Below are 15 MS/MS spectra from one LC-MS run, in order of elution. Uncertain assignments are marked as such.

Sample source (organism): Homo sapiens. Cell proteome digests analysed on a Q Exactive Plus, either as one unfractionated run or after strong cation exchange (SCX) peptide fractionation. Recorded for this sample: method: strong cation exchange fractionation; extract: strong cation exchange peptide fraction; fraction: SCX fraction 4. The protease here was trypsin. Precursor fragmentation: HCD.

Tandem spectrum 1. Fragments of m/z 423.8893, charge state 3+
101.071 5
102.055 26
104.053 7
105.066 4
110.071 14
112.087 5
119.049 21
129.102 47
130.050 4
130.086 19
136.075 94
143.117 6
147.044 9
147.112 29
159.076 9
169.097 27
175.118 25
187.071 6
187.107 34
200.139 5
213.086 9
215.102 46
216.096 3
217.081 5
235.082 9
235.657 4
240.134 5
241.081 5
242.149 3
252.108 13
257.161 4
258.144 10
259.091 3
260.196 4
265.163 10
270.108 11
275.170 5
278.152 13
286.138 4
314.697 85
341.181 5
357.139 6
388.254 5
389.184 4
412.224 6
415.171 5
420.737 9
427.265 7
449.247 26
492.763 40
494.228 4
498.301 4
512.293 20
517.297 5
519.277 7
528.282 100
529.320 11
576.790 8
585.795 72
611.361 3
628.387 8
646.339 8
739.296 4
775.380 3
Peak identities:
112.087  immonium R-17
159.076  int. AS
175.118  y1
187.071  int. DA
187.107  a2
213.086  int. PD
215.102  b2
216.096  int. ASG
258.144  a3
265.163  y4(2+)
270.108  int. GPD
286.138  b3
314.697  y5(2+)
357.139  int. SGPD
412.224  y7-17(2+)
420.737  y7(2+)
449.247  y8(2+)
492.763  y9(2+)
512.293  y4-17
519.277  y10-18(2+)
528.282  y10(2+)
529.320  y4
576.790  y11-18(2+)
585.795  y11(2+)
611.361  y5-17
628.387  y5
Leading candidate: VDASGPDVPTRR - 99%
Formula: C52H88N18O19
Calculated mass: 1268.6473 Da
Backbone bonds with an ion: 8 of 11
Protein's organism: Homo sapiens
Order taken from the database: P6-D7, P9-R11

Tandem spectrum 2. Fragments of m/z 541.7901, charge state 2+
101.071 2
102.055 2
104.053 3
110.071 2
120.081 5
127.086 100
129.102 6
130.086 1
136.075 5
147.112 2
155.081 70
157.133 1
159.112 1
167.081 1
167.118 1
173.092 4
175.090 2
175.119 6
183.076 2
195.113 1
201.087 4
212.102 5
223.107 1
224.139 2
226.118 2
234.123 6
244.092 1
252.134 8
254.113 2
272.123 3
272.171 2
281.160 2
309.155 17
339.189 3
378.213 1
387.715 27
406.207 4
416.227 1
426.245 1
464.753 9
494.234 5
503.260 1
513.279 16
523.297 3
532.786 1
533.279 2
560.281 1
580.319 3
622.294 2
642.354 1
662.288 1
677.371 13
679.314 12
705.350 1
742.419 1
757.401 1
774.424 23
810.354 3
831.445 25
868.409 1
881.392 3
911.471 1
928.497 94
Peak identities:
127.086  a2
155.081  b2
167.118  int. PP-28
175.119  y1
195.113  int. PP
224.139  a3
234.123  b3-18
252.134  b3
272.171  y2
281.160  a4
309.155  b4
339.189  y7(2+)
378.213  a5
387.715  y8(2+)
406.207  b5
416.227  y9(2+)
426.245  y4
464.753  y10(2+)
503.260  b6
513.279  y11(2+)
523.297  y5
532.786  p-18(2+)
533.279  p-17(2+)
560.281  b7
580.319  y6
677.371  y7
757.401  y8-17
774.424  y8
831.445  y9
911.471  y10-17
928.497  y10
Leading candidate: GPPGPPGPPGPR - 99%
Formula: C49H75N15O13
Calculated mass: 1081.5669 Da
Backbone bonds with an ion: 10 of 11
Order taken from the database: P9-G10

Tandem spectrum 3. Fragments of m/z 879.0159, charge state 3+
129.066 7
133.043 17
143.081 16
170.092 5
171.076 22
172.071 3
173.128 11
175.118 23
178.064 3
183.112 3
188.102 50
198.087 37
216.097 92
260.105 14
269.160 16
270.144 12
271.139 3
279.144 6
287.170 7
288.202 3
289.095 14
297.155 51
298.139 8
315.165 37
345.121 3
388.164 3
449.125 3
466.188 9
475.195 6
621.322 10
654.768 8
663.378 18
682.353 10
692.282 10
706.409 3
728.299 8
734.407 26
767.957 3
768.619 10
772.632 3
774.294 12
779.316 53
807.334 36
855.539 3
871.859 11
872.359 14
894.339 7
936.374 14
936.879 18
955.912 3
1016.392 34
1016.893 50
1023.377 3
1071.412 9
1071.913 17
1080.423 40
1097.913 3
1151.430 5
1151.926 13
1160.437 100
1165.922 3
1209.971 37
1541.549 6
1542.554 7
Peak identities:
133.043  immonium C(cam)
175.118  y1
188.102  a2
198.087  b2-18
216.097  b2
260.105  int. VC[Carbamidomethyl]
287.170  a3
289.095  int. C[Carbamidomethyl]Q
297.155  b3-18
298.139  b3-17
315.165  b3
388.164  int. VC[Carbamidomethyl]Q
449.125  int. C[Carbamidomethyl]QC[Carbamidomethyl]
466.188  y3
475.195  b4
654.768  y10(2+)
692.282  y5
728.299  y11(2+)
779.316  y6
807.334  y13(2+)
871.859  y14(2+)
872.359  y14(2+) 13C
894.339  y7
936.374  y15(2+)
936.879  y15(2+) 13C
1016.392  y16(2+)
1016.893  y16(2+) 13C
1023.377  y8
1071.412  y17-18(2+)
1071.913  y17-17(2+)
1080.423  y17(2+)
1151.430  y18-18(2+)
1151.926  y18-17(2+)
1160.437  y18(2+)
1209.971  y19(2+)
Leading candidate: NTVC[Carbamidomethyl]QC[Carbamidomethyl]EEGTFREEDSPEMC[Carbamidomethyl]R at M+1 - 90%
Formula: C102H160N32O42S4
Calculated mass: 2633.0251 Da
Backbone bonds with an ion: 15 of 20
Protein's organism: Homo sapiens
Order taken from the database: N1-T2, G9-T10, R12-E13, P17-E18, M19-C20

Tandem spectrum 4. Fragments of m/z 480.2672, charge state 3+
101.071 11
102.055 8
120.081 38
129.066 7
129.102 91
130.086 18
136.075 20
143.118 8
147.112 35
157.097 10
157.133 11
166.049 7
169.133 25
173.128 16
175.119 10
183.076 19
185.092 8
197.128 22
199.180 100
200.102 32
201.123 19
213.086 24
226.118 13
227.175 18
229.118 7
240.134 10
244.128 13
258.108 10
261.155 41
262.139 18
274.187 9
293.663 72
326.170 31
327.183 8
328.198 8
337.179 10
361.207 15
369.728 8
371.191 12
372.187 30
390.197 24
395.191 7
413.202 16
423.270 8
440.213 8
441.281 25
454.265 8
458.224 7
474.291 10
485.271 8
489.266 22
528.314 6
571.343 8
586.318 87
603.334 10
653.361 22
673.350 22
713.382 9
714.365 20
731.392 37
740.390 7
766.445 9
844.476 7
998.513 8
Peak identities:
101.071  immonium Q
102.055  immonium E
129.102  y1-18
130.086  y1-17
147.112  y1
157.097  int. SP-28
169.133  int. PV-28
173.128  int. LS-28
183.076  b2-17
185.092  int. SP
197.128  int. PV
200.102  b2
201.123  int. LS
213.086  int. PD
229.118  int. DL
244.128  y2-17
261.155  y2
293.663  y5(2+)
326.170  int. LPD
327.183  b6(2+)
328.198  b3
337.179  y6(2+)
372.187  y3-18
390.197  y3
413.202  int. PDLS
423.270  b4-18
440.213  int. PVEN
441.281  b4
454.265  int. KLPD
489.266  y4
586.318  y5
653.361  b6
673.350  y6
766.445  b7
998.513  y9
Leading candidate: AQKLPDLSPVENK - 99%
Formula: C63H107N17O21
Calculated mass: 1437.7827 Da
Backbone bonds with an ion: 10 of 12
Protein's organism: Homo sapiens
Order taken from the database: A1-Q2, P5-D6

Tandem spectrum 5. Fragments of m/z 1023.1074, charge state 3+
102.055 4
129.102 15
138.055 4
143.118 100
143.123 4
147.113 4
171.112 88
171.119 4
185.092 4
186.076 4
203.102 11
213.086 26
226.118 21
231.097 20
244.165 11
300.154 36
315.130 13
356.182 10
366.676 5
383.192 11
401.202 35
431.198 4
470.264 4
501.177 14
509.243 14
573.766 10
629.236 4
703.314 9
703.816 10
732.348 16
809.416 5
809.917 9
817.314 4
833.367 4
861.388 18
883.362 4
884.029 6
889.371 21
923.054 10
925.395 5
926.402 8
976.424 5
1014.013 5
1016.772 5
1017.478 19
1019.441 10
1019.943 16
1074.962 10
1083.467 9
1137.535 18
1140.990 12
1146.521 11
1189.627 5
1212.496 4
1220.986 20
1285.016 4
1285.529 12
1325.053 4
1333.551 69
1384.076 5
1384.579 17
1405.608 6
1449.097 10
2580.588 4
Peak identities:
102.055  immonium E
129.102  y1-18
143.118  a2
147.113  y1
171.112  b2
203.102  int. ET-28
213.086  int. ET-18
226.118  int. PQ
231.097  int. ET
300.154  b3
366.676  y6(2+)
383.192  b4-18
401.202  b4
431.198  y7(2+)
501.177  int. PQC[Carbamidomethyl]D
509.243  y9(2+)
573.766  y10(2+)
629.236  int. PQC[Carbamidomethyl]DQ
703.314  y12(2+)
703.816  y12(2+) 13C
732.348  y6
861.388  y7
883.362  b8-18
923.054  y24(3+)
925.395  y16(2+)
1016.772  p-18(3+)
1017.478  y9
1019.441  y18(2+)
1019.943  y18(2+) 13C
1074.962  y19-17(2+)
1083.467  y19(2+)
1140.990  y20(2+)
1146.521  y10
1212.496  y21-17(2+)
1220.986  y21(2+)
1285.016  y22(2+)
1285.529  y22(2+) 13C
1325.053  y23-17(2+)
1333.551  y23(2+)
1384.076  y24(2+)
1384.579  b13-18
1405.608  y12
Leading candidate: GIETPQC[Carbamidomethyl]DQSTGQC[Carbamidomethyl]VC[Carbamidomethyl]VEGVEGPRC[Carbamidomethyl]DK at M+1 - 90%
Formula: C120H196N38O48S4
Calculated mass: 3065.2947 Da
Backbone bonds with an ion: 15 of 26
Protein's organism: Homo sapiens
Order taken from the database: G1-I2, S10-T11, G12-V15, C16-V17, G19-V20, G22-D26

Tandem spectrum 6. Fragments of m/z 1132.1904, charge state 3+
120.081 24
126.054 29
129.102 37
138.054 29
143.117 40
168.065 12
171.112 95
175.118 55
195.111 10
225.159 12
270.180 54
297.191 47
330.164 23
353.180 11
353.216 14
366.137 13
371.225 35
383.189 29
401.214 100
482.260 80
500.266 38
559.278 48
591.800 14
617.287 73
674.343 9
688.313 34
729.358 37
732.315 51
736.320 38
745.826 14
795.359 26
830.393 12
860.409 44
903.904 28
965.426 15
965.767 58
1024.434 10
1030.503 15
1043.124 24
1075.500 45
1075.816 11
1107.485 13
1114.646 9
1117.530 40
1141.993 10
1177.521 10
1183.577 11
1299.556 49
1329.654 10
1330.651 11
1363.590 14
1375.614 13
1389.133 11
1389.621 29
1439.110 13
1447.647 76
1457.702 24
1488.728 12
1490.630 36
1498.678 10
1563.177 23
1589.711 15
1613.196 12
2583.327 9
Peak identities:
120.081  immonium F
143.117  a2
171.112  b2
175.118  y1
270.180  b3
297.191  int. PAK
330.164  int. VTE
353.216  b4-18
371.225  b4
401.214  y3
482.260  b5-18
500.266  b5
559.278  y10(2+)
591.800  b12(2+)
617.287  y5
688.313  y12(2+)
729.358  b14(2+)
732.315  y6
745.826  y13(2+)
795.359  y14(2+)
860.409  y7
1024.434  y18-17(2+)
1030.503  y9
1117.530  y10
1141.993  y20(2+)
1299.556  y23(2+)
1329.654  b13
1330.651  b13 13C
1363.590  y24(2+)
1375.614  y12
1389.133  b26(2+)
1439.110  y26-17(2+)
1447.647  y26(2+)
1457.702  b14
1490.630  y13
1589.711  y14
Leading candidate: AVVTEPAKGEEAFQMSEVDEESGLKDSEPER at M+1 - 90%
Formula: C142H225N37O57S
Calculated mass: 3392.5566 Da
Backbone bonds with an ion: 20 of 30
Protein's organism: Homo sapiens
Order taken from the database: A1-V2, P6-A7, G9-E11, M15-E17, G23-L24, S27-E28, P29-E30

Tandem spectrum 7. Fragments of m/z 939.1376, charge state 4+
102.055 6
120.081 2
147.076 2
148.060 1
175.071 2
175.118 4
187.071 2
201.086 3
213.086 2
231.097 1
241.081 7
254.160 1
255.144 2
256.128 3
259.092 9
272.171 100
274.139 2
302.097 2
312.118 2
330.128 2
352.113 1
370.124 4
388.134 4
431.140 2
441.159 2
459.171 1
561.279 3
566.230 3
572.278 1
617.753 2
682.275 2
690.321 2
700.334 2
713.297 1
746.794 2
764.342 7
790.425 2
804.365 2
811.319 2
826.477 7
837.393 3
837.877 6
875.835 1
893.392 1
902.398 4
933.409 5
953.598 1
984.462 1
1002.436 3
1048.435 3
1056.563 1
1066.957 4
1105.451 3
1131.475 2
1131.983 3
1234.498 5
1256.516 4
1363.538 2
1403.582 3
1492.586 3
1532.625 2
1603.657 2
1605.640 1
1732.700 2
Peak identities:
102.055  immonium E
120.081  immonium F
147.076  a2
175.071  b2
175.118  y1
187.071  int. GE
201.086  int. EA
213.086  int. DP
231.097  int. EE-28
241.081  int. EE-18
254.160  y2-18
255.144  y2-17
256.128  b3-18
259.092  int. EE
272.171  y2
274.139  b3
302.097  int. EN[Deamidated]G
312.118  int. EEA-18
330.128  int. EEA
370.124  int. EEE-18
388.134  int. EEE
431.140  int. EN[Deamidated]GE
459.171  int. EEEA
561.279  b5
572.278  y5
617.753  b11(2+)
682.275  b12(2+)
690.321  b6
700.334  y6
746.794  b13(2+)
764.342  y13(2+)
804.365  b7
811.319  b14(2+)
837.393  y7
837.877  y14(2+)
875.835  b15(2+)
893.392  y15-18(2+)
902.398  y15(2+)
933.409  b8
984.462  y8
1002.436  y17(2+)
1048.435  b9
1066.957  y18(2+)
1105.451  b10
1131.475  y19(2+)
1131.983  y19(2+) 13C
1234.498  b11
1363.538  b12
1492.586  b13
Leading candidate: SSVMRENEN[Deamidated]GEEEEEEAEFGEEDLFHQQGDPR - 99%
Formula: C153H225N43O66S
Calculated mass: 3752.5293 Da
Backbone bonds with an ion: 22 of 31
Protein's organism: Homo sapiens
Order taken from the database: M4-R5, E16-A17, G20-L24, Q28-D30

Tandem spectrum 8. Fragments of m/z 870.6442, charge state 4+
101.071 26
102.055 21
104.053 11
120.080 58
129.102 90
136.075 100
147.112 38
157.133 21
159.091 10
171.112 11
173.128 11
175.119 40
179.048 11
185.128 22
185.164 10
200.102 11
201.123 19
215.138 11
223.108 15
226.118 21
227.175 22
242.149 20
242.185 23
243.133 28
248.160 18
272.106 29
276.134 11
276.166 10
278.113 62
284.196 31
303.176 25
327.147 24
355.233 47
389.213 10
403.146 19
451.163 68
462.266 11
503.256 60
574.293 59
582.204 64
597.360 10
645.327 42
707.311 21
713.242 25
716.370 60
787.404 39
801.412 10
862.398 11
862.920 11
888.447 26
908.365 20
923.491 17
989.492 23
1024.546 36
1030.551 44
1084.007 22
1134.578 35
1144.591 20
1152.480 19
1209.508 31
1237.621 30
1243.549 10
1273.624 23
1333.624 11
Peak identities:
101.071  immonium Q
102.055  immonium E
104.053  immonium M
129.102  y1-18
136.075  immonium Y
147.112  y1
200.102  int. AAG
389.213  y3
451.163  b3
503.256  y5
574.293  y6
582.204  b4
645.327  y7
713.242  b5
716.370  y8
787.404  y9
888.447  y10
1084.007  y25(2+)
Leading candidate: [Acetyl]-MYNMMETELKPPGPQQTSGGGGGNSTAAAAGGNQK - 90%
Formula: C142H227N43O53S3
Calculated mass: 3478.5552 Da
Backbone bonds with an ion: 12 of 34
Protein's organism: Homo sapiens
Order taken from the database: M1-N3, E6-K10, P11-S25, N33-Q34

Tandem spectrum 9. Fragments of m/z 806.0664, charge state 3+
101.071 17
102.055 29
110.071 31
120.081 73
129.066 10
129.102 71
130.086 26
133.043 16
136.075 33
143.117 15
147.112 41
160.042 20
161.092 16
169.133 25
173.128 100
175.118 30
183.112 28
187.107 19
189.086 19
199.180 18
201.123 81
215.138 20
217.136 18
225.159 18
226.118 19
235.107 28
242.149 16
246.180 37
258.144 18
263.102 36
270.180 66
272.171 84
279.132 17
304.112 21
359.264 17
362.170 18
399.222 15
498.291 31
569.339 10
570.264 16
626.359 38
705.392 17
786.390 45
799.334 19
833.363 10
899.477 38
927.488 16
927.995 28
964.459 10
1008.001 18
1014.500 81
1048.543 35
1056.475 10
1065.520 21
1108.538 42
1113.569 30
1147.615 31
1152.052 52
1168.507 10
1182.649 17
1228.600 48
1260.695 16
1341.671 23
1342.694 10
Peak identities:
101.071  immonium Q
110.071  immonium H
129.102  y1-18
130.086  y1-17
133.043  immonium C(cam)
147.112  y1
173.128  a2
183.112  b2-18
201.123  b2
246.180  y2
359.264  y3
705.392  y6
927.488  y16(2+)
927.995  y16(2+) 13C
1048.543  y9
1108.538  y19(2+)
1147.615  y10
1152.052  y20(2+)
1260.695  y11
Leading candidate: ISSDC[Carbamidomethyl]DDILHLVTNQSQMIVK - 99%
Formula: C101H170N28O36S2
Calculated mass: 2415.1774 Da
Backbone bonds with an ion: 10 of 20
Protein's organism: Homo sapiens
Order taken from the database: S3-C5, D6-H10, T13-Q15, S16-M18

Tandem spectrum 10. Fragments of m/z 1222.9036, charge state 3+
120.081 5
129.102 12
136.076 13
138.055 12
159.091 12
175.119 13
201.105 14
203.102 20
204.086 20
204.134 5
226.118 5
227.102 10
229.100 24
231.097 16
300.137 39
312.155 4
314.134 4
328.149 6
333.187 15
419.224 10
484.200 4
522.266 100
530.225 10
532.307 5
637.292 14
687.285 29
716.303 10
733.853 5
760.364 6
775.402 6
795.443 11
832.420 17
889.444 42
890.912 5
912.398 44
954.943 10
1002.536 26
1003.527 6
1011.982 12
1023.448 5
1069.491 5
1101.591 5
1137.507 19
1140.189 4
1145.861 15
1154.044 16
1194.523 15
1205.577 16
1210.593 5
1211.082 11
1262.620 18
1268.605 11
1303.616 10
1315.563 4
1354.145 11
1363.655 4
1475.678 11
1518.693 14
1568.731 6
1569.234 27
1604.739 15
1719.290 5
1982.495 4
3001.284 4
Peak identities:
136.076  immonium Y
159.091  immonium W
175.119  y1
203.102  a2
231.097  b2
300.137  int. PMA
328.149  b3
522.266  y4
530.225  b5
637.292  y5
716.303  b6
733.853  y12(2+)
890.912  y15(2+)
954.943  y17(2+)
1145.861  y31(3+)
1154.044  y21(2+)
1210.593  y22(2+)
1303.616  y24(2+)
1354.145  y25(2+)
1475.678  y27(2+)
1568.731  y28(2+)
1569.234  y28(2+) 13C
Leading candidate: TEPMAWNETADLGLDIGAQGEPLGYRQDDPSYR at M+1 - 85%
Formula: C158H237N43O56S
Calculated mass: 3664.6740 Da
Backbone bonds with an ion: 14 of 32
Protein's organism: Homo sapiens
Order taken from the database: T1-E2, M4-A5, N7-E8, A10-D11, G13-I16, G17-A18, Q19-E21, P22-D28, P30-Y32

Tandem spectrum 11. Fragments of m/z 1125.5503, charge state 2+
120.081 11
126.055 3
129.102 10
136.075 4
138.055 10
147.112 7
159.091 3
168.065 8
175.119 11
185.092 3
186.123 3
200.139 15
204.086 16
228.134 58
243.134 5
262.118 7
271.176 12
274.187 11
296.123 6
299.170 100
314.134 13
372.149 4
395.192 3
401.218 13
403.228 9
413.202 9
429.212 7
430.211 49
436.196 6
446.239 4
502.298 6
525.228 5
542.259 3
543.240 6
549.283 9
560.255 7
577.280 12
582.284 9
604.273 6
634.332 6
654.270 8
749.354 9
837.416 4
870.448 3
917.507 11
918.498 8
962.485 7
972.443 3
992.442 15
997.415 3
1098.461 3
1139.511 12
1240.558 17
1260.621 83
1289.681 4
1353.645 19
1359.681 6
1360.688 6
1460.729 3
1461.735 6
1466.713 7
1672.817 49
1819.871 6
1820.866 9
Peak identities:
120.081  immonium F
175.119  y1
200.139  a2
228.134  b2
271.176  a3
274.187  y2
296.123  int. PDT-18
299.170  b3
314.134  int. PDT
403.228  y3
413.202  int. PDTV
429.212  int. TVPM
430.211  b4
502.298  y4
549.283  a5
560.255  b5-17
577.280  b5
582.284  y10(2+)
917.507  y8
972.443  b9-17
1260.621  y11
1359.681  y12
1360.688  y12 13C
1460.729  y13
1461.735  y13 13C
1672.817  y15
1819.871  y16
1820.866  y16 13C
Leading candidate: NLAMFPDTVPMDSQSLVEVR at M+1 - 90%
Formula: C97H157N25O32S2
Calculated mass: 2248.0868 Da
Backbone bonds with an ion: 13 of 19
Protein's organism: Homo sapiens
Order taken from the database: N1-L2, P6-D7, M11-D12, S13-L16

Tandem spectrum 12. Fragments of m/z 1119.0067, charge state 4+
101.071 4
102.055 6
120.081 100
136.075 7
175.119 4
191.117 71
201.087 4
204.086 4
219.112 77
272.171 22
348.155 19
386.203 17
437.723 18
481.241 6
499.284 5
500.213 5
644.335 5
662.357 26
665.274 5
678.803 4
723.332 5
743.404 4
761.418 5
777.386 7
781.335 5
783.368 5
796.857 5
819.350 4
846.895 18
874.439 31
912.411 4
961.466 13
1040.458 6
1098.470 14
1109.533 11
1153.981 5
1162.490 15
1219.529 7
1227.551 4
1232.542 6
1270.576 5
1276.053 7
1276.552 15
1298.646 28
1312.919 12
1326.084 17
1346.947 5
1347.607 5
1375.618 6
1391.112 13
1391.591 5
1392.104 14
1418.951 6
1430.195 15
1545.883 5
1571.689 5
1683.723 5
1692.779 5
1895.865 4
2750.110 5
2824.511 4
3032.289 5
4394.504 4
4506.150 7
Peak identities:
102.055  immonium E
120.081  immonium F
136.075  immonium Y
175.119  y1
191.117  a2
201.087  int. AE
219.112  b2
272.171  y2
348.155  b3
437.723  y8(2+)
481.241  y9(2+)
662.357  y6
665.274  b6
723.332  b13(2+)
777.386  y7
796.857  b14(2+)
846.895  y15(2+)
874.439  y8
961.466  y9
1040.458  y18(2+)
1153.981  y20-17(2+)
1162.490  y20(2+)
1232.542  y32(3+)
1276.552  y22(2+)
1326.084  y23(2+)
1346.947  y35(3+)
1391.112  b24(2+)
1391.591  y24(2+)
1392.104  y24(2+) 13C
1418.951  y37(3+)
1571.689  y27(2+)
1683.723  y29(2+)
1692.779  y15
1895.865  y33-18(2+)
Leading candidate: FAESTEISELSHNFVMVN[Deamidated]LEDEEEPKDEDFSPDGGYIPR - 55% or FAESTEISELSHNFVMVNLEDEEEPKDEDFSPDGGYIPR at M+1 - 40%
The extra dalton could be deamidation or an isotope peak.
Protein's organism: Homo sapiens

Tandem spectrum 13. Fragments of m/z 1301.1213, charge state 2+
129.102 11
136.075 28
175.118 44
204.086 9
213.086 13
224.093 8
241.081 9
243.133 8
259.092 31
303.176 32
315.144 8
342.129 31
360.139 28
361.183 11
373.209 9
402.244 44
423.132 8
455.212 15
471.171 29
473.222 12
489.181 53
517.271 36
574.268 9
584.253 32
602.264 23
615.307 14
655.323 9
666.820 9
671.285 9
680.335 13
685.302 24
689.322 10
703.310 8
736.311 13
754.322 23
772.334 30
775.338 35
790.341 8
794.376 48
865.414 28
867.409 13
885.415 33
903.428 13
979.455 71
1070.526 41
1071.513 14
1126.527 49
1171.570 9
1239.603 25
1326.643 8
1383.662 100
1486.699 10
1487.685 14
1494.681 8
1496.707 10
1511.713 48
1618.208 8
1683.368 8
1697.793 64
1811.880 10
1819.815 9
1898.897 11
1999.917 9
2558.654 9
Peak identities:
136.075  immonium Y
175.118  y1
213.086  b2-18
241.081  int. EE-18
243.133  int. EI
259.092  int. EE
303.176  y2
315.144  int. WQ
342.129  b3-18
360.139  b3
402.244  y3
471.171  b4-18
473.222  int. TEEI
489.181  b4
517.271  y4
574.268  a5
584.253  b5-18
602.264  b5
680.335  y5
685.302  b6-18
703.310  b6
772.334  b7-18
790.341  b7
794.376  y6
865.414  y7
885.415  b8-18
903.428  b8
979.455  y8
1126.527  y9
1239.603  y10
1326.643  y11
1383.662  y12
1494.681  y13-17
1511.713  y13
1697.793  y14
Leading candidate: ETEEITSLWQGSLFNANYDVQR at M+1 - 90%
Formula: C114H170N30O40
Calculated mass: 2599.2191 Da
Backbone bonds with an ion: 19 of 21
Protein's organism: Homo sapiens
Order taken from the database: E1-E3

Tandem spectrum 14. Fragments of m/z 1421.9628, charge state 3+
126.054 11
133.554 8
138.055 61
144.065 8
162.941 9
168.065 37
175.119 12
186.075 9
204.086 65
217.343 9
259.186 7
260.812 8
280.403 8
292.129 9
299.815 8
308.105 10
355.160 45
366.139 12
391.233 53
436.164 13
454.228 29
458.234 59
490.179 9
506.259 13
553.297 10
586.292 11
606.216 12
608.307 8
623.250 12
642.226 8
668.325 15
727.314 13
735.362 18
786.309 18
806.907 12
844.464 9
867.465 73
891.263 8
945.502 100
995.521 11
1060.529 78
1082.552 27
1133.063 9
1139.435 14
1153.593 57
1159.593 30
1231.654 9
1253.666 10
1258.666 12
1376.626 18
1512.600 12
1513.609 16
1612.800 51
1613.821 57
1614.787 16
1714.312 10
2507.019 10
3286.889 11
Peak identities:
355.160  int. QPE
391.233  y3
436.164  int. C[Carbamidomethyl]FQ
454.228  int. PEQV
506.259  y4
553.297  int. PEQVV
606.216  b5-17
623.250  b5
668.325  int. PEQVVD
727.314  int. PNSQNW
735.362  y6
786.309  b6
806.907  y14(2+)
945.502  y8
1060.529  y9
1159.593  y10
1258.666  y11
1512.600  b12
1513.609  b12 13C
1612.800  y14
Leading candidate: MAYQEYPNSQNWPEDTNFC[Carbamidomethyl]FQPEQVVDPIQTDPFK at M+1 - 65% or MAYQEYPNSQNWPEDTN[Deamidated]FC[Carbamidomethyl]FQPEQVVDPIQTDPFK - 10% or MAYQEYPNSQNWPEDTNFC[Carbamidomethyl]FQ[Deamidated]PEQVVDPIQTDPFK - 5%

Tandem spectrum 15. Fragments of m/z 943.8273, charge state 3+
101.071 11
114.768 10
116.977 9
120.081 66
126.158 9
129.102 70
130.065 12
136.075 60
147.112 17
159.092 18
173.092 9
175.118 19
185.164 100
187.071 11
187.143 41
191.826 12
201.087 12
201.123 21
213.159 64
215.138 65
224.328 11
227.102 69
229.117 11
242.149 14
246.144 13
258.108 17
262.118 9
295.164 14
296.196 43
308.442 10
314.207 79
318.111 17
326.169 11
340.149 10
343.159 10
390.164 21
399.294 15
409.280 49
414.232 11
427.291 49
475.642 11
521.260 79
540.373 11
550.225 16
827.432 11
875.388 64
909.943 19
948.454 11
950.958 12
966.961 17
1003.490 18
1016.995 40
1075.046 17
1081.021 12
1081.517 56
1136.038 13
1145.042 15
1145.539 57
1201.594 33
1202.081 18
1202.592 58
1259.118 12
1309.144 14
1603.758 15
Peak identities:
101.071  immonium Q
129.102  y1-18
147.112  y1
185.164  a2
213.159  b2
296.196  b3-18
314.207  b3
326.169  int. PLD
399.294  a4
409.280  b4-18
427.291  b4
540.373  b5
550.225  y4
875.388  y7
966.961  y16(2+)
1003.490  y8
1081.021  y18(2+)
1081.517  y18(2+) 13C
1136.038  y19-18(2+)
1145.042  y19(2+)
1145.539  y19(2+) 13C
1201.594  y20(2+)
1603.758  y13
Leading candidate: LVTLLQEVDTIEQETIKPLDDC[Carbamidomethyl]QK at M+1 - 85%
Formula: C122H206N30O44S
Calculated mass: 2827.4525 Da
Backbone bonds with an ion: 11 of 23
Protein's organism: Homo sapiens
Order taken from the database: L1-V2, E7-V8, D9-I11, E12-I16, P18-D20, D21-Q23